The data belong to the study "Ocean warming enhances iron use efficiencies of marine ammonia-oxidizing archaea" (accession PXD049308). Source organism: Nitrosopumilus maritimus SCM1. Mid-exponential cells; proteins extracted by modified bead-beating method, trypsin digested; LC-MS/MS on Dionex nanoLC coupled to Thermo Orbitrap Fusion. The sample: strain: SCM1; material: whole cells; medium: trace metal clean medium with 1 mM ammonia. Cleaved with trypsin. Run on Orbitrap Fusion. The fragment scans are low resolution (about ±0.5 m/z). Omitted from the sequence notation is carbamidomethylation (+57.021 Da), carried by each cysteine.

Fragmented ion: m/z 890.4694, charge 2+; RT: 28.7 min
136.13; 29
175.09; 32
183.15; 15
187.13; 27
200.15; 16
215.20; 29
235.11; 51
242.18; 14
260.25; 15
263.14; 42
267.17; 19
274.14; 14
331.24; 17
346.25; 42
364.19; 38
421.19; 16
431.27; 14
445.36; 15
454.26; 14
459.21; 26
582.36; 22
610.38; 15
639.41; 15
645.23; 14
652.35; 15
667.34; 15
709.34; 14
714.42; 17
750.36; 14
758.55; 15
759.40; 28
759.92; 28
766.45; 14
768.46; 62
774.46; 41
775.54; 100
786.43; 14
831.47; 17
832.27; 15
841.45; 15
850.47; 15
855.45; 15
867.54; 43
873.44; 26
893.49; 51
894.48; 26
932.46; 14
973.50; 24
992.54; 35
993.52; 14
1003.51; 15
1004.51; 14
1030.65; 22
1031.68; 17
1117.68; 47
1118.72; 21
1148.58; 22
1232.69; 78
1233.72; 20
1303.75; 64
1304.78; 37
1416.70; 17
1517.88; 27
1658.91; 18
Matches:
#1 YVTLADSYVSVNHALK: 0.99
Mods: none
Elemental formula: C81H126N20O25
Calculated monoisotopic mass: 1778.9203 Da
Precursor mass error: +2.2 ppm
Explained intensity: 48%
Bond coverage: 11 of 15
From protein: CTP synthase (pyrG, A9A2A4)
Measured neutral mass: 1778.924 Da
Order not shown by the fragments: Y1-V2, S10-V11, N12-H13, L15-K16
Matched peaks:
ion	m/z
y2	260.25
y3	331.24
y5	582.36
y7	768.46
y8	867.54
y9	1030.65
y10	1117.68
y11	1232.69
y12	1303.75
y12++	652.35
y13	1416.70
y14	1517.88
y14++	759.40
b2	263.14
b3	364.19
b7	750.36
y2-H2O	242.18
y8-NH3	850.47
b3-H2O	346.25
b4-H2O	459.21
a2	235.11
y9 iso1	1031.68
y10 iso1	1118.72
y11 iso1	1233.72
y12 iso1	1304.78